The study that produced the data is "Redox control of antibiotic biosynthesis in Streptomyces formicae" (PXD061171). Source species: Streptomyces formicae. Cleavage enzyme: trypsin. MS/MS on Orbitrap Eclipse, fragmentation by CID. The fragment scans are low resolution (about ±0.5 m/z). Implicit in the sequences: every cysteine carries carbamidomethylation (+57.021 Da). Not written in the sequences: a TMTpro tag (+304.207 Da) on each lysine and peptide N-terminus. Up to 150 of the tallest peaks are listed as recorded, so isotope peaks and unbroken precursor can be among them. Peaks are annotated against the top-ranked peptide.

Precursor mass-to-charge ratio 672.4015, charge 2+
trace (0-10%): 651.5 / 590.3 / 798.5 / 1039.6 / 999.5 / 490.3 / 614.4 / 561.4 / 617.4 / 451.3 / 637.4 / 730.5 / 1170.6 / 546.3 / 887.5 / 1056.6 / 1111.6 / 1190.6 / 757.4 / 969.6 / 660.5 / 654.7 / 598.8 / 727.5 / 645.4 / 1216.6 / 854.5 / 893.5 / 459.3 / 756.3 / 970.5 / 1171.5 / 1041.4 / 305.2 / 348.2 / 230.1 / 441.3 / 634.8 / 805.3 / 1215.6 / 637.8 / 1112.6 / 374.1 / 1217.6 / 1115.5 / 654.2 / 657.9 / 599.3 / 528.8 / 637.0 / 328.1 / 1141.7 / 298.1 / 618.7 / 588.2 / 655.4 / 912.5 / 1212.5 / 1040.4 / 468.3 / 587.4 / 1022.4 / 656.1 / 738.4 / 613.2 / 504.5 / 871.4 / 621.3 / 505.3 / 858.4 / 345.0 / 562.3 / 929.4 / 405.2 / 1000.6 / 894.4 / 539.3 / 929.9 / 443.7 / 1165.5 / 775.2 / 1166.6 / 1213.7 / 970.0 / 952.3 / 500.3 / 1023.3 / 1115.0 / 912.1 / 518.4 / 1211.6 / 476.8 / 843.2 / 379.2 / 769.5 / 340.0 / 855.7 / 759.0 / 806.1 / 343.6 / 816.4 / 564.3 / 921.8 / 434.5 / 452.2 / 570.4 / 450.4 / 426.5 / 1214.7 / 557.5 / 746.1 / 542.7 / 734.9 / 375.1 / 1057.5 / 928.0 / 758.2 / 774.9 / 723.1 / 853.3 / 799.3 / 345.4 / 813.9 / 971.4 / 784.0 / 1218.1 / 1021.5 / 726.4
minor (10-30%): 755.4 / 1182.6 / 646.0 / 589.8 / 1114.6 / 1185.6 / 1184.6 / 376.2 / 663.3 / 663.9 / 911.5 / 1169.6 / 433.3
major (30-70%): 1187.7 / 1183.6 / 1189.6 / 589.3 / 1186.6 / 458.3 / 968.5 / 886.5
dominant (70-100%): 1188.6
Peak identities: 458.3 y4; 755.4 y7; 854.5 y8; 911.5 y9; 968.5 y10; 376.2 b1; 433.3 b2; 490.3 b3; 589.3 b4; 757.4 b6; 886.5 b7; 999.5 b8; 1056.6 b9; 1169.6 b10; 328.1 y3-NH3; 441.3 y4-NH3; 893.5 y9-H2O; 1039.6 b9-NH3; 348.2 a1; 561.4 a4; 663.3 p-H2O^2; 459.3 y4 isotope; 756.3 y7 isotope; 758.2 b6 isotope; 855.7 y8 isotope; 887.5 b7 isotope; 894.4 y9-H2O isotope; 969.6 y10 isotope; 1000.6 b8 isotope; 1040.4 b9-NH3 isotope; 1057.5 b9 isotope; 1170.6 b10 isotope
Assignment: AGGVPAELGLR (confidence 0.99)
Mods: only the fixed ones | Calculated mass: 1342.7893 Da | Backbone bonds with an ion: 9 of 10 | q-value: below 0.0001 | Protein match: 3-hydroxyisobutyrate dehydrogenase (KY5_7617, A0A291QMI1) | Position in protein: 260-270 | Species: Streptomyces formicae | Observed mass: 1342.788 Da